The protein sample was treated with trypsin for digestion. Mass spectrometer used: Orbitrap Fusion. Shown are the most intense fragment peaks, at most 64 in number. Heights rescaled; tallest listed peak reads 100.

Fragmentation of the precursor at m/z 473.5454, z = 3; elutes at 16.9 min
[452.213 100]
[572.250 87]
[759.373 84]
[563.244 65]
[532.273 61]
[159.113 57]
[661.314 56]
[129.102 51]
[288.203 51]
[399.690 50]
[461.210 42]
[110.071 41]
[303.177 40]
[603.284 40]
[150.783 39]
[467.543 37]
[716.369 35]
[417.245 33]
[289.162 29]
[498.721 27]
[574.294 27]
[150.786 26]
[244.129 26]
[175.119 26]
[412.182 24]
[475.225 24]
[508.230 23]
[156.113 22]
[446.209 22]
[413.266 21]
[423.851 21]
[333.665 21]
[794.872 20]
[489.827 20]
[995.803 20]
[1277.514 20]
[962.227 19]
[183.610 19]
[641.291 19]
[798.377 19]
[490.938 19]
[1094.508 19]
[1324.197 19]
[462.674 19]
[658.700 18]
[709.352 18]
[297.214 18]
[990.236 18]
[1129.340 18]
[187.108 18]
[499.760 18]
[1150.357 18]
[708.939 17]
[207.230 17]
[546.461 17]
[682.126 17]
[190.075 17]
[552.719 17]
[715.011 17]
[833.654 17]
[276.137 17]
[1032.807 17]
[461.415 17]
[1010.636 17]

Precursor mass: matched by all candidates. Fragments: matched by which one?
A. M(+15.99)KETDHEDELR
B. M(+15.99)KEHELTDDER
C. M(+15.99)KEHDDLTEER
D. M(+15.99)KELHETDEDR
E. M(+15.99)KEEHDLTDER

Answer A: M(+15.99)KETDHEDELR. Matched b and y ions stand at 9 for A, 3 for B, 3 for C, 3 for D and 3 for E.

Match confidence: 99%
Assignments:
mz,ion
110.071,immonium H
175.119,y1
276.137,b2
288.203,y2
399.690,y6++
417.245,y3
452.213,parent-CH4SO+++
467.543,parent-H2O+++
498.721,y8-H2O++
532.273,y4
563.244,y9-H2O++
572.250,y9++
661.314,y5
798.377,y6